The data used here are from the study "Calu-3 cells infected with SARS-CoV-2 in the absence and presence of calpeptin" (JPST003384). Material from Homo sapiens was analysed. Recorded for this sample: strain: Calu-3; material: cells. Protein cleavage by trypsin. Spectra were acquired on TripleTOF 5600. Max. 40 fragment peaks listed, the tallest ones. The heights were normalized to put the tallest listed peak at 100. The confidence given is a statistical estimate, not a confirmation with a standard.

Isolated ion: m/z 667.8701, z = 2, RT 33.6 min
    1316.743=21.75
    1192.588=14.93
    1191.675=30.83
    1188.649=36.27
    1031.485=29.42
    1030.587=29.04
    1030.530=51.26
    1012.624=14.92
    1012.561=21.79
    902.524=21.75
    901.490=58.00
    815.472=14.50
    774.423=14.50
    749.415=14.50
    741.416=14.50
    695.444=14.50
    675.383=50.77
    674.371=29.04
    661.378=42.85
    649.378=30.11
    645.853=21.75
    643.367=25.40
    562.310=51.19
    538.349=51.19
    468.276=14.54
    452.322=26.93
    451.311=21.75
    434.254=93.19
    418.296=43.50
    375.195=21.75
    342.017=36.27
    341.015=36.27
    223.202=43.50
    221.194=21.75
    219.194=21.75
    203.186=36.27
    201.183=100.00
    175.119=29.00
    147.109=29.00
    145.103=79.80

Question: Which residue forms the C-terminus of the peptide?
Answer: Arginine (R).

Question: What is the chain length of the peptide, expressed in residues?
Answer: 9 residues.

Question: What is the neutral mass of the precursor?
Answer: 1333.726 Da, from (m/z − 1.00728) × 2.

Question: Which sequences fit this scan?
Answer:
* (+304.21)-EQVPGFTPR 95%

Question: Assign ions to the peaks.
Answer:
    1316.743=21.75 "unassigned"
    1192.588=14.93 "unassigned"
    1191.675=30.83 "unassigned"
    1188.649=36.27 "unassigned"
    1031.485=29.42 "unassigned"
    1030.587=29.04 "unassigned"
    1030.530=51.26 "unassigned"
    1012.624=14.92 "unassigned"
    1012.561=21.79 "unassigned"
    902.524=21.75 "unassigned"
    901.490=58.00 "y8"
    815.472=14.50 "b5"
    774.423=14.50 "unassigned"
    749.415=14.50 "unassigned"
    741.416=14.50 "b4-NH3"
    695.444=14.50 "unassigned"
    675.383=50.77 "unassigned"
    674.371=29.04 "y6"
    661.378=42.85 "b3"
    649.378=30.11 "unassigned"
    645.853=21.75 "unassigned"
    643.367=25.40 "b3-H2O"
    562.310=51.19 "b2"
    538.349=51.19 "unassigned"
    468.276=14.54 "unassigned"
    452.322=26.93 "unassigned"
    451.311=21.75 "unassigned"
    434.254=93.19 "b1"
    418.296=43.50 "unassigned"
    375.195=21.75 "unassigned"
    342.017=36.27 "unassigned"
    341.015=36.27 "unassigned"
    223.202=43.50 "unassigned"
    221.194=21.75 "unassigned"
    219.194=21.75 "unassigned"
    203.186=36.27 "unassigned"
    201.183=100.00 "unassigned"
    175.119=29.00 "y1"
    147.109=29.00 "unassigned"
    145.103=79.80 "unassigned"

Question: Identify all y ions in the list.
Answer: y1, y6 and y8.

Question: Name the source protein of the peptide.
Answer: C-1-tetrahydrofolate synthase, cytoplasmic (MTHFD1, P11586), residues 29 to 37.